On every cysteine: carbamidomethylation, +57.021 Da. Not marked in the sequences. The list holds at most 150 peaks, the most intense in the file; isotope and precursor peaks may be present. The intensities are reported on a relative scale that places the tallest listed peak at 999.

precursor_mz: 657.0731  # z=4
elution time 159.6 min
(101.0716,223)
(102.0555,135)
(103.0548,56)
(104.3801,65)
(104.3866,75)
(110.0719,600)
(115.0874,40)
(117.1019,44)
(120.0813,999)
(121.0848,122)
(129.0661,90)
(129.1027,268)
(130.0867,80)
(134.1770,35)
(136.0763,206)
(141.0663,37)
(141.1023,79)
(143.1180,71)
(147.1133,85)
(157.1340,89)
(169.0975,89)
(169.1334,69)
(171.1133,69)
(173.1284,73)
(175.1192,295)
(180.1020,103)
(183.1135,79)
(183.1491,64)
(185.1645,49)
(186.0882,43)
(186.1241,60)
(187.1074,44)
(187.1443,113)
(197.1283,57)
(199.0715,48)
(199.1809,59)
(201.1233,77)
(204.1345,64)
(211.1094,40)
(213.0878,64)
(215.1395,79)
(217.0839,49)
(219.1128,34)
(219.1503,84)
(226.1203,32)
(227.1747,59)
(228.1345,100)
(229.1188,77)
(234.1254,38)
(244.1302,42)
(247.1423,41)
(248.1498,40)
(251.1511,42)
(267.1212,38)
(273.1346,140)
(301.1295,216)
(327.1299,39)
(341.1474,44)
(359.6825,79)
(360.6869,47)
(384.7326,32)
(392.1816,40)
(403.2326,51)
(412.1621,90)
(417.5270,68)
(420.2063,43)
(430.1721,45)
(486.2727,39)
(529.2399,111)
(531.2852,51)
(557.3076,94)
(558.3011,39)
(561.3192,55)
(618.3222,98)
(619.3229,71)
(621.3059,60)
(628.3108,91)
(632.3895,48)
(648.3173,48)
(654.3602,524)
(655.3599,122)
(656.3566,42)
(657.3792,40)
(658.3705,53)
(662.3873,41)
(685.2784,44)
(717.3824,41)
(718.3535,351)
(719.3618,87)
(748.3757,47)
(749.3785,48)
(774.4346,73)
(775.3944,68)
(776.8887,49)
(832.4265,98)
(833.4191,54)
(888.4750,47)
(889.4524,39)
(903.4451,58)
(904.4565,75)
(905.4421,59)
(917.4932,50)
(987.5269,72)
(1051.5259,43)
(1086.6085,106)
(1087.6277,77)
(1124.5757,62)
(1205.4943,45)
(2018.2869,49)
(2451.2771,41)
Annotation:
175.1192 → y1
403.2326 → y3
621.3059 → y5
718.3535 → y6
359.6825 → y6 2+
301.1295 → b2
430.1721 → b3
529.2399 → b4
628.3108 → b5
888.4750 → b7
987.5269 → b8
1124.5757 → b9
267.1212 → y4-NH3 2+
557.3076 → y5-CH4SO
654.3602 → y6-CH4SO
412.1621 → b3-H2O
273.1346 → a2
341.1474 → internal PDQ
392.1816 → internal YEV
685.2784 → internal PDQSEQ
101.0716 → Q immonium
102.0555 → E immonium
110.0719 → H immonium
120.0813 → F immonium
136.0763 → Y immonium
121.0848 → F immonium M+1
655.3599 → y6-CH4SO M+1
719.3618 → y6 M+1
Assignment: HYEVVFIVHPDQSEQVPAM[Oxidation]VER - 0.99
Monoisotopic mass: 2624.2693 Da
Share of listed intensity explained: 50%
From protein: Small ribosomal subunit protein bS6 (rpsF, Q7WL35)
Location: 3-24
Protein's organism: Bordetella bronchiseptica
Precursor neutral mass: 2624.263 Da

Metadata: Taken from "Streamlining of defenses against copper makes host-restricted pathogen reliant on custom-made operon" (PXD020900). Sample source (organism): Bordetella bronchiseptica. Protease for the digest: trypsin. Instrument: Q Exactive.